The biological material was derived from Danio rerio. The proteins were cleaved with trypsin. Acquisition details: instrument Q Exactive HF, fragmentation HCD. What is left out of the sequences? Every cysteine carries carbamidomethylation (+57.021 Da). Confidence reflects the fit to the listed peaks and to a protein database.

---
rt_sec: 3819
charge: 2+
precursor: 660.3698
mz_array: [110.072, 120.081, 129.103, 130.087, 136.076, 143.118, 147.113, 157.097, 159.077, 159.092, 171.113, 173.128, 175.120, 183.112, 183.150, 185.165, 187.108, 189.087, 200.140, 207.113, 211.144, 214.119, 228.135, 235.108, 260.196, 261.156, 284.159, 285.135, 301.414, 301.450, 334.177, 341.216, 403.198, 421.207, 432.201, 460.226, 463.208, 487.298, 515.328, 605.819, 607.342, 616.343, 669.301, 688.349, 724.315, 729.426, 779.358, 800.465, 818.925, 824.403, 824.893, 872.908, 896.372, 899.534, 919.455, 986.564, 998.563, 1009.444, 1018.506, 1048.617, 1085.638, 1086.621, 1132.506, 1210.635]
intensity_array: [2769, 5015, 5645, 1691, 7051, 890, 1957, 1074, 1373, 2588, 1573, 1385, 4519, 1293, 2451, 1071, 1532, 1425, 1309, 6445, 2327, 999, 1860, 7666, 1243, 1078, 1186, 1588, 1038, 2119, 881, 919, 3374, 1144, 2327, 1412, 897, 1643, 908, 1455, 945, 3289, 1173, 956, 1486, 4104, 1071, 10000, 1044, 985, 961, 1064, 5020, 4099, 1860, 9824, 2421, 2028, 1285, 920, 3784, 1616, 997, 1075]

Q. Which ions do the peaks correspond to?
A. y1 = 175.120, y4 = 487.298, y5 = 616.343, y6 = 729.426, y7 = 800.465, y8 = 899.534, y9 = 986.564, y10 = 1085.638, b2 = 235.108, b3 = 334.177, b4 = 421.207, b4-H2O = 403.198, a2 = 207.113, int VA-CO = 143.118, int VA = 171.113, int VS = 187.108, imm. Y = 136.076

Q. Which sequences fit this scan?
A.
1. AYVSVALEQIAR (secure)

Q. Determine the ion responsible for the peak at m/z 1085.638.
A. m/z 1085.638: y10, the last 10 residues (VSVALEQIAR), charge 1+.

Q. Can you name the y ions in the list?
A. y1, y4, y5, y6, y7, y8, y9 and y10.